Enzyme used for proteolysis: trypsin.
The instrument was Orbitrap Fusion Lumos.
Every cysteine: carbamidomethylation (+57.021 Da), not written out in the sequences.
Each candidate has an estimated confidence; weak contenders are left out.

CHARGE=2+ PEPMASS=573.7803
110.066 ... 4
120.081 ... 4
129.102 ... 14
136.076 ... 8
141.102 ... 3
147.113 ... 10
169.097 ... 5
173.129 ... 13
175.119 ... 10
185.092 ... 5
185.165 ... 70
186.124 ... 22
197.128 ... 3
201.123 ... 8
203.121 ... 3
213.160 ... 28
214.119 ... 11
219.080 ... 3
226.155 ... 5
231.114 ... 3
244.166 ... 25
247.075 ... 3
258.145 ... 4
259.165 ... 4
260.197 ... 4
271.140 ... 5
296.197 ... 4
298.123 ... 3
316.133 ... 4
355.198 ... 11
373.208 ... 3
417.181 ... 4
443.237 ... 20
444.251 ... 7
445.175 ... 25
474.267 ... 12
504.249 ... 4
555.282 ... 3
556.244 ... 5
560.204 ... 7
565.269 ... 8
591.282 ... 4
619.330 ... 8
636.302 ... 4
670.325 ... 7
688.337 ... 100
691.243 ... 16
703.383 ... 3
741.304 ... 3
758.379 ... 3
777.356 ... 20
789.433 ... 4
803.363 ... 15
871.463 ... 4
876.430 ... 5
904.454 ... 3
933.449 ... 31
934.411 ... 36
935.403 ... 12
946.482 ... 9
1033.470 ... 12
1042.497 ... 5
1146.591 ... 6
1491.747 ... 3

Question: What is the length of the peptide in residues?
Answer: Peptide length = 10 residues.

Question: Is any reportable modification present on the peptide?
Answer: No reportable modification.

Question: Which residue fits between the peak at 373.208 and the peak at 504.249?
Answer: The separation is 131.041, consistent with methionine (M) at residue mass 131.040.

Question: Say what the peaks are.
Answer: y1 = 147.113, y2 = 244.166, y3 = 373.208, y4 = 504.249, y5 = 591.282, y6 = 688.337, y7 = 803.363, y9 = 1033.470, b2 = 213.160, y1-H2O = 129.102, y2-H2O = 226.155, y3-H2O = 355.198, y6-H2O = 670.325, a2 = 185.165, precursor-NH3++ = 565.269, internal PS = 185.092, internal VM-CO = 203.121, internal SM = 219.080, internal VM = 231.114, internal MD = 247.075, internal PSM-H2O = 298.123, internal PSM = 316.133, internal PSME = 445.175

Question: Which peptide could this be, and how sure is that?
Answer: {"IVMDPSMEPK": "90%"}
Probable second peptide in the scan: NVGVGMDGIER (2+, m/z 573.78): y1 = 175.119, b2 = 214.119, b3 = 271.140, y4 = 474.267, y7 = 777.356, y8 = 876.430, y9 = 933.449